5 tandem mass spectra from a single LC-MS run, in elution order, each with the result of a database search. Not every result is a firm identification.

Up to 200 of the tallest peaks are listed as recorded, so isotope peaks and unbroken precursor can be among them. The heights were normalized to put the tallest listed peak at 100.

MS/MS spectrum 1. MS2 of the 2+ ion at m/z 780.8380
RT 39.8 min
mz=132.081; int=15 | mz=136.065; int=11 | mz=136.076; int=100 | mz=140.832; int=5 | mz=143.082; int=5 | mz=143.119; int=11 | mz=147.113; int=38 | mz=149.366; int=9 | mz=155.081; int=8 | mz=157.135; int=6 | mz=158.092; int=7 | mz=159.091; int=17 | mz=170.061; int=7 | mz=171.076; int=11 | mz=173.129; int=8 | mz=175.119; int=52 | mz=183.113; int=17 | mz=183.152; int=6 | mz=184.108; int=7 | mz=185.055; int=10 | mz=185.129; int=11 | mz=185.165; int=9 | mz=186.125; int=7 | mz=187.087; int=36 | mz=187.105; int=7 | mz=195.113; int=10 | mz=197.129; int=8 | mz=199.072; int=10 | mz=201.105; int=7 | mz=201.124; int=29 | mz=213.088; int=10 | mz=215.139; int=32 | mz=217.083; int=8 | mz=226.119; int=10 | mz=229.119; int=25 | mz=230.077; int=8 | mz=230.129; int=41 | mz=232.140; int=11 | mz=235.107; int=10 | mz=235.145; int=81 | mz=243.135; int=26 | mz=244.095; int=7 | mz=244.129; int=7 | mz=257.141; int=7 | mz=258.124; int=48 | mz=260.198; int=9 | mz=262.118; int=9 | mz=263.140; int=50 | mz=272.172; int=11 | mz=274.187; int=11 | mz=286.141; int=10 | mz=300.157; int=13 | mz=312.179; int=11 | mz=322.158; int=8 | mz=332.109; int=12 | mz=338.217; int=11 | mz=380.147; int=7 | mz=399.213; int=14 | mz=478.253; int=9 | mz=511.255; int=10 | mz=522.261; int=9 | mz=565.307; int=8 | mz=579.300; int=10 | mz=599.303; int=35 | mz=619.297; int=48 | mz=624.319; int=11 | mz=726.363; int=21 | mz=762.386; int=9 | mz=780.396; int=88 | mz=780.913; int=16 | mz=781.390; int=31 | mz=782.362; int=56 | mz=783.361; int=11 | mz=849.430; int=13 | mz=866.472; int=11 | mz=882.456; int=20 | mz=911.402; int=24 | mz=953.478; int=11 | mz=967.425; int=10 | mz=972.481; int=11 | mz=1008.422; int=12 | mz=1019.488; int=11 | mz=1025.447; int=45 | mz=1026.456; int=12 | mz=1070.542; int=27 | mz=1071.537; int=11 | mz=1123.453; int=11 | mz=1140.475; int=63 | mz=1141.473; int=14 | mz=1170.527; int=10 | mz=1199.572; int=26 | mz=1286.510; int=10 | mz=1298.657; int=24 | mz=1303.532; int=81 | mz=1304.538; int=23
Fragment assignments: 136.076 is Imm-Y, 158.092 is y_1-NH3, 159.091 is Imm-W, 175.119 is y_1, 230.129 is a_2, 258.124 is b_2, 312.179 is y_2, 399.213 is y_3, 619.297 is y_5, 911.402 is y_7, 1008.422 is y_8-NH3, 1025.447 is y_8, 1026.456 is y_8 13C, 1123.453 is y_9-NH3, 1140.475 is y_9, 1141.473 is y_9 13C, 1286.510 is y_10-NH3, 1303.532 is y_10, 1304.538 is y_10 13C
Leading candidate: AWYDNEYGYSHR [strong]

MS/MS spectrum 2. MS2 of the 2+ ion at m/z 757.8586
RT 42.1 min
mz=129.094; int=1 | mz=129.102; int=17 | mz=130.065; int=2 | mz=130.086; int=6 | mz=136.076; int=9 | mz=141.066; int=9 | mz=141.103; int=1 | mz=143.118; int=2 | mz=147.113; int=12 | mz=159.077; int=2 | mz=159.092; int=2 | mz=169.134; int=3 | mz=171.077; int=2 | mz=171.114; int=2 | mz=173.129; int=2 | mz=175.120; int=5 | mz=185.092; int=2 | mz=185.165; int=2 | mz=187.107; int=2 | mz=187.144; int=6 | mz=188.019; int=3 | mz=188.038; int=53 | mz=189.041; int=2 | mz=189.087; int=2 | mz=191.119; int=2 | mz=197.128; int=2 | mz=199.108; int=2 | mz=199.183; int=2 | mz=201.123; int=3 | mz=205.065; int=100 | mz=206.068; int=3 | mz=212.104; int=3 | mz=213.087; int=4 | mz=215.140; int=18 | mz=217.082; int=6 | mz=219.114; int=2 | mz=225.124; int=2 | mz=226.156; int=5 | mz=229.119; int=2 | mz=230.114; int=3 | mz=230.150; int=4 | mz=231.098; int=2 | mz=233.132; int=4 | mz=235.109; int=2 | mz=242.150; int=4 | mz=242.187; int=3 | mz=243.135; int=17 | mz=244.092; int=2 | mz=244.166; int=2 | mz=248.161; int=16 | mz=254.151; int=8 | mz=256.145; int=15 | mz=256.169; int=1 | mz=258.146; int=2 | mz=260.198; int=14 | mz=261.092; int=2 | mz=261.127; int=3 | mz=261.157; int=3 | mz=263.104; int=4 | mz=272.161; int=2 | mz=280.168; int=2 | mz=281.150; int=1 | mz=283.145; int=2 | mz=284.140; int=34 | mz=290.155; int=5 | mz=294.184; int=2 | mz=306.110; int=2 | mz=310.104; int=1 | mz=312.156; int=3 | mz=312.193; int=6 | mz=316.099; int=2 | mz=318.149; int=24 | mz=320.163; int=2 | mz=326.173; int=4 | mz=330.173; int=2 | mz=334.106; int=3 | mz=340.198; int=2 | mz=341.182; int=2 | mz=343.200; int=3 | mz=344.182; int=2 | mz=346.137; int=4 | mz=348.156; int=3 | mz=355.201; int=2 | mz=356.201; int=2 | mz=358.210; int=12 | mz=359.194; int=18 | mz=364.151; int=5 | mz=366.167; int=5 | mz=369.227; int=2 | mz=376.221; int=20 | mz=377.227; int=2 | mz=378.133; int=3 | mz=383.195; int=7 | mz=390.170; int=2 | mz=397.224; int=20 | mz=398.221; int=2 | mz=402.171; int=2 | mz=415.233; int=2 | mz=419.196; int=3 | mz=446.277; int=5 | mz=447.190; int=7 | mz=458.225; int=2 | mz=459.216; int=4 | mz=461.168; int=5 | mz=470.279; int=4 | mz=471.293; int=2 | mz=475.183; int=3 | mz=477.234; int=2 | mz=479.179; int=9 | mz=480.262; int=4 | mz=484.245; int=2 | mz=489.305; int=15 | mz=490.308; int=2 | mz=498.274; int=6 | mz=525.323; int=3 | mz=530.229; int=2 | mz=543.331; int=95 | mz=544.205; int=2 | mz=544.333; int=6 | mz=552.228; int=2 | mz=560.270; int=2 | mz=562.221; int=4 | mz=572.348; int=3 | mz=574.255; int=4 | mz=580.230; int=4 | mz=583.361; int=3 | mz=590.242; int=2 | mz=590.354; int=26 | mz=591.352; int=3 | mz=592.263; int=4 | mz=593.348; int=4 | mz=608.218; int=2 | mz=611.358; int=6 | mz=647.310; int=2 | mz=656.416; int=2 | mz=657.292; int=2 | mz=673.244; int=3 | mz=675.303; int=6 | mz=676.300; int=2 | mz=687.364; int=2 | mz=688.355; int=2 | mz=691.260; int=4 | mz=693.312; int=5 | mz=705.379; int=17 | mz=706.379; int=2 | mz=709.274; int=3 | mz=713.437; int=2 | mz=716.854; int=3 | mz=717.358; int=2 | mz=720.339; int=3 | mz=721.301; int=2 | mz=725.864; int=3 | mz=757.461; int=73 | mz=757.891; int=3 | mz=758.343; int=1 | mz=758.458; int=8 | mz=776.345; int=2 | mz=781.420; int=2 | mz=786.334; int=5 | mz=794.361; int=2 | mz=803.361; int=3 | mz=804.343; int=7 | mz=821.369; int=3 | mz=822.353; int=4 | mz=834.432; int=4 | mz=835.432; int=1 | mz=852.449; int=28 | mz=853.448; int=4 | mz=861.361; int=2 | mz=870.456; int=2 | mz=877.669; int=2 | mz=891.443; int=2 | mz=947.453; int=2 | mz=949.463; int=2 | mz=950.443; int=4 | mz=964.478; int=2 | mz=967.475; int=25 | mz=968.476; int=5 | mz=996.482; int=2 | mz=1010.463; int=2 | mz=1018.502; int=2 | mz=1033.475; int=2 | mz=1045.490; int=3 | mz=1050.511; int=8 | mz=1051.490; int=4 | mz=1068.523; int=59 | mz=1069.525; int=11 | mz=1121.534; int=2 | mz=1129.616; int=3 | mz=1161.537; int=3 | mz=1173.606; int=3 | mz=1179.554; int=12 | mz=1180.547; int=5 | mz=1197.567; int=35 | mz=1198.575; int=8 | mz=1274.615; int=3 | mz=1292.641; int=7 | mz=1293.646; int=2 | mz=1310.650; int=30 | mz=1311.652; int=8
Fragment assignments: 129.102 is y_1-H2O, 130.086 is y_1-NH3, 141.066 is b_2-CH4SO, 147.113 is y_1, 187.144 is int TL-CO, 189.087 is int TN[Deamidated]-CO, 197.128 is int TL-H2O, 205.065 is b_2, 206.068 is b_2 13C, 212.104 is int QT-H2O, 213.087 is int ET-H2O, 215.140 is int TL, 217.082 is int TN[Deamidated], 225.124 is int LE-H2O, 230.114 is int QT, 230.150 is y_2-H2O, 231.098 is int ET, 233.132 is int M[Oxidation]L-CO, 235.109 is int N[Deamidated]F-CO, 242.150 is int LQ, 243.135 is int LE, 248.161 is y_2, 254.151 is b_3-CH4SO, 261.127 is int M[Oxidation]L, 263.104 is int N[Deamidated]F, 290.155 is a_3, 318.149 is b_3, 326.173 is int LET-H2O, 343.200 is int TLQ, 344.182 is int LET, 358.210 is y_3-H2O, 359.194 is y_3-NH3, 364.151 is int TN[Deamidated]F, 376.221 is y_3, 377.227 is y_3 13C, 378.133 is int N[Deamidated]FN[Deamidated], 383.195 is b_4-CH4SO, 390.170 is int M[Oxidation]LE, 419.196 is a_4, 447.190 is b_4, 458.225 is int N[Deamidated]TLQ, 471.293 is y_4-H2O, 477.234 is int FN[Deamidated]TL, 479.179 is int TN[Deamidated]FN[Deamidated], 484.245 is y_8++, 489.305 is y_4, 490.308 is y_4 13C, 530.229 is b_5-H2O, 590.354 is y_5, 591.352 is y_5 13C, 647.310 is y_11-NH3++, 687.364 is y_6-H2O, 688.355 is y_6-NH3, 705.379 is y_6, 706.379 is y_6 13C, 720.339 is y_12-H2O++, 725.864 is prec-CH4SO++, 834.432 is y_7-H2O, 835.432 is y_7-H2O 13C, 852.449 is y_7, 853.448 is y_7 13C, 861.361 is b_8-CH4SO, 949.463 is y_8-H2O, 950.443 is y_8-NH3, 967.475 is y_8, 968.476 is y_8 13C, 1050.511 is y_9-H2O, 1051.490 is y_9-NH3, 1068.523 is y_9, 1069.525 is y_9 13C, 1179.554 is y_10-H2O, 1180.547 is y_10-H2O 13C, 1197.567 is y_10, 1198.575 is y_10 13C, 1292.641 is y_11-H2O, 1293.646 is y_11-H2O 13C, 1310.650 is y_11, 1311.652 is y_11 13C
Leading candidate: GM[Oxidation]LETN[Deamidated]FN[Deamidated]TLQTK [very strong]

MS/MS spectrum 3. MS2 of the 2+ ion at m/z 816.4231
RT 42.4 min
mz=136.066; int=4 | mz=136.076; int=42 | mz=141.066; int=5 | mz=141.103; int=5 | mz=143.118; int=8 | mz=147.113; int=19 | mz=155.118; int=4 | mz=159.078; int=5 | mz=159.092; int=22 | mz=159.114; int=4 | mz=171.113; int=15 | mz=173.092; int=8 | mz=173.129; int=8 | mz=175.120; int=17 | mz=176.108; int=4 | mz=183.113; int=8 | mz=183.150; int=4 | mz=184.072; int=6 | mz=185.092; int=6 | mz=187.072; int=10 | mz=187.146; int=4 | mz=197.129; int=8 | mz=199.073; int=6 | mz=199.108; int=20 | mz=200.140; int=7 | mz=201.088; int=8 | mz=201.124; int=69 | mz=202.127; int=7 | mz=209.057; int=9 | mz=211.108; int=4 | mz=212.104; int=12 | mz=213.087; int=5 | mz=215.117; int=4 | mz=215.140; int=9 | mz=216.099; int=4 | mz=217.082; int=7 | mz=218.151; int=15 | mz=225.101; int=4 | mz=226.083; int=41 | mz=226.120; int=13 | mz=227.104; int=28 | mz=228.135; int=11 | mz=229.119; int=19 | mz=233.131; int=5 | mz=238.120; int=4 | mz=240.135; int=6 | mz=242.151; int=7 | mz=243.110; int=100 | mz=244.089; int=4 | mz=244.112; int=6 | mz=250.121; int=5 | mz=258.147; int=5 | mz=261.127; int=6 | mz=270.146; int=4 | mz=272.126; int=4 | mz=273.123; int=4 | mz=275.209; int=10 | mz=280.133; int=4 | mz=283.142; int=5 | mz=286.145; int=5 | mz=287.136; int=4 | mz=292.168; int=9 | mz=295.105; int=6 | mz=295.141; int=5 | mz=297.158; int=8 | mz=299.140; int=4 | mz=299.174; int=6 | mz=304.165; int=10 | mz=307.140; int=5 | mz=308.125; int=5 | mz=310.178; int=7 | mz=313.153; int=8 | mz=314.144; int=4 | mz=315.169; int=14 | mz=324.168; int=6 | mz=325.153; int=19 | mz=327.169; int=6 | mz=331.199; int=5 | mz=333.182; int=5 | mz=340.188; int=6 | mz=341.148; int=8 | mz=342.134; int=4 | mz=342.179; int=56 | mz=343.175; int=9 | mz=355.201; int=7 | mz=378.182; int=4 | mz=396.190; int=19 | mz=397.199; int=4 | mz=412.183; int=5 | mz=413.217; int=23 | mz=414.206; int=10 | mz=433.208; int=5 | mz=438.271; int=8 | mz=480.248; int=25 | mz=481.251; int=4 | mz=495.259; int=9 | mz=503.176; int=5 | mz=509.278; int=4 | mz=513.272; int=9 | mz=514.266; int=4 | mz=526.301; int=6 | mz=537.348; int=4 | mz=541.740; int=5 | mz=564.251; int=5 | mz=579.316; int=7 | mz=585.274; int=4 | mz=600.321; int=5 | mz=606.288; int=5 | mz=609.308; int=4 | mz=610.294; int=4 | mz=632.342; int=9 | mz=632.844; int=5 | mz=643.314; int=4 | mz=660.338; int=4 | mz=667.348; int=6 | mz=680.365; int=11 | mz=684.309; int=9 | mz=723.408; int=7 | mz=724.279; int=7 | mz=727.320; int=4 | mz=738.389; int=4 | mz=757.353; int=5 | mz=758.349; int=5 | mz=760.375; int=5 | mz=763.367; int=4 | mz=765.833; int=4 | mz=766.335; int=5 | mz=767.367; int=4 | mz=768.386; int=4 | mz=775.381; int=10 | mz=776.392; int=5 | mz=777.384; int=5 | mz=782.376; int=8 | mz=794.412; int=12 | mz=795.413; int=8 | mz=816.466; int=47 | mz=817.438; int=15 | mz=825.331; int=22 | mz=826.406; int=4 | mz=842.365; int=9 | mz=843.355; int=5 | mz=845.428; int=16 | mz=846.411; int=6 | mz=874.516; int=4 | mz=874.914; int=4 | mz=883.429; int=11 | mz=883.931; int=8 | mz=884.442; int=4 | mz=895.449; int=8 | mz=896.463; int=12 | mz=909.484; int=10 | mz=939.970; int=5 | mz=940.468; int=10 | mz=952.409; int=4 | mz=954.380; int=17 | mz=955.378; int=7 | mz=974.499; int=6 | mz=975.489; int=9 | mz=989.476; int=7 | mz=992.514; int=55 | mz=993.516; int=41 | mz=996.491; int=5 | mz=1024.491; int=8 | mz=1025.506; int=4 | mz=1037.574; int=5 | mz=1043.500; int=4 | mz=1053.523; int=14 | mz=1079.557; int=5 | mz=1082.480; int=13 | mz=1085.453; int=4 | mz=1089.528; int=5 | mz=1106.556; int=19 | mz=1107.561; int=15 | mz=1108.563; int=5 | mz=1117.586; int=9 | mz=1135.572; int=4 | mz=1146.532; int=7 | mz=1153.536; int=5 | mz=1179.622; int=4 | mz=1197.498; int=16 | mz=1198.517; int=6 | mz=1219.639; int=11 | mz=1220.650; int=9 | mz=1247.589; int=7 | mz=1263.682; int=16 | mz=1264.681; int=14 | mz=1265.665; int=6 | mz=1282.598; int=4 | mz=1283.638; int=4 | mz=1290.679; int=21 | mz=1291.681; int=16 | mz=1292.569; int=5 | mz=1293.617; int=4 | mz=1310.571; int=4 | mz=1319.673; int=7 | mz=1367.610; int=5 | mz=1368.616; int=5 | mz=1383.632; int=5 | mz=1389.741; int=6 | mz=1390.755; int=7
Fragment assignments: none made
Leading candidate: unknown

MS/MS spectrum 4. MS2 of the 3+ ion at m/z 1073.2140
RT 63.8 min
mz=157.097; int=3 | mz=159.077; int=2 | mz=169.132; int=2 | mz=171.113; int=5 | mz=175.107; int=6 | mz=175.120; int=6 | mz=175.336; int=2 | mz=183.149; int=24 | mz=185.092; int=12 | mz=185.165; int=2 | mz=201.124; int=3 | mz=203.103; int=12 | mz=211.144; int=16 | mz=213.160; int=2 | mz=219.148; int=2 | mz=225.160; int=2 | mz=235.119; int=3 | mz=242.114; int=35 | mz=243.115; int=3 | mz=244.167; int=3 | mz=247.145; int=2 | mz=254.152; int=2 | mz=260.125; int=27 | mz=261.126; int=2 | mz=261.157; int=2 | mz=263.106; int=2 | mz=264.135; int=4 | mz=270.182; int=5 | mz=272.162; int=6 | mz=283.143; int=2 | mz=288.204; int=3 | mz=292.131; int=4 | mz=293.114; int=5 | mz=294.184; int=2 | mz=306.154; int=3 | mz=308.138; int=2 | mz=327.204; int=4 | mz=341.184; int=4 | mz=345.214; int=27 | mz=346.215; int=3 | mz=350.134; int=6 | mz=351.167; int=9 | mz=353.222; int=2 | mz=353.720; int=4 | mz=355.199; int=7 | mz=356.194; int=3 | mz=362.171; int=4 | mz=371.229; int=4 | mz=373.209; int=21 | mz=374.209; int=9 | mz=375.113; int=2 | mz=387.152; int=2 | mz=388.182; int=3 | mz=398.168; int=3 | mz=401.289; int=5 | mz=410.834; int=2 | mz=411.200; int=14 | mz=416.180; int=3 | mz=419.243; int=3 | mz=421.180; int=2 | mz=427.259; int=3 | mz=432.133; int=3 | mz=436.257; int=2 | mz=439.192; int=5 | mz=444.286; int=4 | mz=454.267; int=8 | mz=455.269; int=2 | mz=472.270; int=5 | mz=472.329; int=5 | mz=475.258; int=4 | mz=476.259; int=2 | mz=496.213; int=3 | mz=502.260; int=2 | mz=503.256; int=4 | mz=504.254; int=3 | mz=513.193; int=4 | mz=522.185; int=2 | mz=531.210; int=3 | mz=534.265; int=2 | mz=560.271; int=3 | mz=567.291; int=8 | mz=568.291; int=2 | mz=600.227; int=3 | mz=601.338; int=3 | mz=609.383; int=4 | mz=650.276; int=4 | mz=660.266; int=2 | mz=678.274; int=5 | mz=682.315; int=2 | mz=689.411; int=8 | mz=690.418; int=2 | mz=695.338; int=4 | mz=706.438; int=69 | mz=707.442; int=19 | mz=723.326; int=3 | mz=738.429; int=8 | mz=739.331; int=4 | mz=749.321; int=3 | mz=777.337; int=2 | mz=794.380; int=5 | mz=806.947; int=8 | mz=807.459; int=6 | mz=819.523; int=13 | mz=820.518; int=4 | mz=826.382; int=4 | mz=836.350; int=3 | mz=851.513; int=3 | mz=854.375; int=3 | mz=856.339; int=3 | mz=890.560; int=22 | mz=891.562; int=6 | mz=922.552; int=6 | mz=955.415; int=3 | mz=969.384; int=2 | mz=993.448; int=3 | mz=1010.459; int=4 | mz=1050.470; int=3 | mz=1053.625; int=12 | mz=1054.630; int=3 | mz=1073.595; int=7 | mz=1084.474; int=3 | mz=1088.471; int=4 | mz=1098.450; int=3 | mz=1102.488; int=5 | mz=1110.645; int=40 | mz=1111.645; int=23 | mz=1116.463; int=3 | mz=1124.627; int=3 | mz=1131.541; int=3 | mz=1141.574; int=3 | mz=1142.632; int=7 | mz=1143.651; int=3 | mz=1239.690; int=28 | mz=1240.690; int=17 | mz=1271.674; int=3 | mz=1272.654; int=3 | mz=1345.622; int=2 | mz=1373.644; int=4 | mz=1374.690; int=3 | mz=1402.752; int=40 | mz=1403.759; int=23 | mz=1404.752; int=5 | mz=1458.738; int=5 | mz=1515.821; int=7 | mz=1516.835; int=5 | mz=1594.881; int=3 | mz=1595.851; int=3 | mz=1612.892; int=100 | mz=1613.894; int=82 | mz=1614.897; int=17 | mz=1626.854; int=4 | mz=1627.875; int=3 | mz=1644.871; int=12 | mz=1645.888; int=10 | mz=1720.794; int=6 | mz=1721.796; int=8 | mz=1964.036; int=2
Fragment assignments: 175.107 is a_2, 175.120 is y_1, 185.092 is b_2-H2O, 203.103 is b_2, 242.114 is b_3-H2O, 243.115 is b_3-H2O 13C, 254.152 is int TGI-H2O, 260.125 is b_3, 261.126 is b_3 13C, 270.182 is int GIV, 272.162 is int TGI, 288.204 is y_2, 306.154 is int PHA, 345.214 is y_6-NH3++, 350.134 is int YEG, 353.720 is y_6++, 355.199 is b_4-H2O, 371.229 is int TGIV, 373.209 is b_4, 374.209 is int PIY, 375.113 is int DSGD, 401.289 is y_3, 419.243 is int LPHA, 454.267 is b_5-H2O, 455.269 is b_5-H2O 13C, 472.329 is y_4, 475.258 is int YTLP, 476.259 is int YTLP 13C, 560.271 is int PIYEG, 609.383 is y_5, 689.411 is y_6-NH3, 690.418 is y_6-NH3 13C, 706.438 is y_6, 707.442 is y_6 13C, 819.523 is y_7
Leading candidate: TTGIVM[Oxidation]DSGDGVSHTVPIYEGYTLPHAILR isolated at M+2 [strong]

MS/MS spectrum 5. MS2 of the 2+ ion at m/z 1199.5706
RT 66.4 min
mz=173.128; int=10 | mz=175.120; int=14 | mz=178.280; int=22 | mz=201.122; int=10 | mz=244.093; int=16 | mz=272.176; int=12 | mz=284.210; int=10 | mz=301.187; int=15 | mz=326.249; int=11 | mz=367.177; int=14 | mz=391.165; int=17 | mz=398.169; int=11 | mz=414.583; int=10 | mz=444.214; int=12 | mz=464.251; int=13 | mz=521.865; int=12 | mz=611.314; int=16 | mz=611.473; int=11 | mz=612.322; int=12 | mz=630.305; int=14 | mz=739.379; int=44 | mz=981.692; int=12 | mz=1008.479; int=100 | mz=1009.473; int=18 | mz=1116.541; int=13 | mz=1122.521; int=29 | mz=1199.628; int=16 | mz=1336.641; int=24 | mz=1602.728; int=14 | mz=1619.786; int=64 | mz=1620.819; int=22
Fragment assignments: 173.128 is a_2, 201.122 is b_2, 244.093 is int NE, 301.187 is y_3, 391.165 is int NEF, 398.169 is int PGDGA, 444.214 is b_4, 464.251 is y_4, 611.314 is y_5, 612.322 is y_5 13C, 739.379 is y_7, 1008.479 is y_10, 1122.521 is y_11, 1336.641 is y_13, 1619.786 is y_15
Leading candidate: SLNEFGMPWTLNPGDGAFYGPK [strong]

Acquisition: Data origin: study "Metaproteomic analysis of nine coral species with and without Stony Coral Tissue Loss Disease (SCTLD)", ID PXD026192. Experimental condition: organism: Pseudodiploria clivosa; material: coral nubbin (tissue with skeleton). Digestion enzyme: trypsin. Which instrument? Orbitrap Fusion Lumos.